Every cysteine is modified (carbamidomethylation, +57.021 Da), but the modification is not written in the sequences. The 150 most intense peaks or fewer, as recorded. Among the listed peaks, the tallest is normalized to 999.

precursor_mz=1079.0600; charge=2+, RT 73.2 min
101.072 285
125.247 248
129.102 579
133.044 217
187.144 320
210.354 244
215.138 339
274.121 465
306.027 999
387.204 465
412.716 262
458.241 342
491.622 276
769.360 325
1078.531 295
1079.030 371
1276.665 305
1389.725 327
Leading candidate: CLLAYFLDKGADELPYLR
Posterior probability: 90%
Also possible: none found
Molecular formula: C100H153N23O28S; Calculated monoisotopic mass: 2156.0976 Da; Precursor error: +3.6 ppm; Matched intensity: 27%; Backbone bonds with an ion: 4 of 17; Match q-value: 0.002; Source protein: 6-phosphofructo-2-kinase/fructose-2,6-bisphosphatase 2 (PFKFB2, O60825); Residues: 397-414; Protein's organism: Homo sapiens
Peak labels:
1389.73  y12
274.12  b2
387.20  b3
458.24  b4
133.04  a1

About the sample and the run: The sample material stems from Homo sapiens. Recorded for this sample: run type: fraction series; material: kidney cortex biopsy, pooled; fraction: gel slice 13. Protein cleavage by trypsin. The experiment used Q Exactive HF as its mass spectrometer.